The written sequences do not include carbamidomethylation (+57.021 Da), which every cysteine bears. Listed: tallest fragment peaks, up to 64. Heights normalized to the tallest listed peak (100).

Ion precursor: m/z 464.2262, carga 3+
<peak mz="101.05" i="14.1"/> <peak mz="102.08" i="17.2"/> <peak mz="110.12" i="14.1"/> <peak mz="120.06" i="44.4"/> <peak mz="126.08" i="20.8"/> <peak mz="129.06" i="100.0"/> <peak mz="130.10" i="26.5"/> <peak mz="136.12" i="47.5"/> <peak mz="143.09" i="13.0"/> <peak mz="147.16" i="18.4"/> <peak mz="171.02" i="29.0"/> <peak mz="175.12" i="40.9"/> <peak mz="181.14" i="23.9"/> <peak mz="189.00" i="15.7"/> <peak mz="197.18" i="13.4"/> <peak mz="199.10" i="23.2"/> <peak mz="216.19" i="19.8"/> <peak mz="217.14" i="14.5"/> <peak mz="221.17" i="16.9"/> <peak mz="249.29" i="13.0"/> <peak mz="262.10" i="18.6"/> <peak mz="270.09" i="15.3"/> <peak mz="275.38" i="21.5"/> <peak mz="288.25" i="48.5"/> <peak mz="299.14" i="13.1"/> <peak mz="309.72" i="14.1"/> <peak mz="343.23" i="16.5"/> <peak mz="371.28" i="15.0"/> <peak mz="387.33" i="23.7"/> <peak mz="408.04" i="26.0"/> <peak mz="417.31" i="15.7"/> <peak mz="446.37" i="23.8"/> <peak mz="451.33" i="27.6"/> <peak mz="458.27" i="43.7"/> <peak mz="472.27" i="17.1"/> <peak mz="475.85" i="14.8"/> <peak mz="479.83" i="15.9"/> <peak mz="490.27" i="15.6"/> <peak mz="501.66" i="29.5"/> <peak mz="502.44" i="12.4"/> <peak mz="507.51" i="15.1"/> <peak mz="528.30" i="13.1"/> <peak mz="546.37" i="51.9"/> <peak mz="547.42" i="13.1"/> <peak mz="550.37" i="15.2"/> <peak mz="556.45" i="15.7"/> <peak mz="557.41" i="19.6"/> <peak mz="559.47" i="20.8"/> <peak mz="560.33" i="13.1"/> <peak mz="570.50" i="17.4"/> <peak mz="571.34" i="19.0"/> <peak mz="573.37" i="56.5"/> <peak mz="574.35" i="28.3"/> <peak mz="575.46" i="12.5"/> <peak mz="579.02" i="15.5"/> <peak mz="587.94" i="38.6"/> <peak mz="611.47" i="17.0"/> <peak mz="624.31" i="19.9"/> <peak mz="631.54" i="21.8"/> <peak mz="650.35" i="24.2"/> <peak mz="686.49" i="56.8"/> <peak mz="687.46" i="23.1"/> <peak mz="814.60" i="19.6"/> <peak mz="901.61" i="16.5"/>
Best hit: TCVEQGGLEEIR
Match confidence: 0.99
Other contenders: -
PTMs: only the fixed ones; Elemental formula: C56H95N17O22S; Precursor mass error: +0.7 ppm; Share of listed intensity explained: 24%; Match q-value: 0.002; Source protein: Microneme protein MIC2 (MIC2, S8F9G8); Protein's organism: Toxoplasma gondii; Neutral mass: 1389.657 Da
Fragment annotation:
175.12 y1
288.25 y2
417.31 y3
546.37 y4
387.33 y7++
901.61 y8
451.33 y8++
262.10 b2
490.27 b4
528.30 y4-H2O
343.23 b3-H2O
472.27 b4-H2O
458.27 prec-H2O+++
547.42 y4 M+1

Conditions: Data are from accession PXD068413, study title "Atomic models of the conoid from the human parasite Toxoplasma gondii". The sample is from Toxoplasma gondii. The proteins were cleaved with trypsin. Source instrument: Orbitrap Eclipse. Fragment m/z values are accurate only to about 0.5.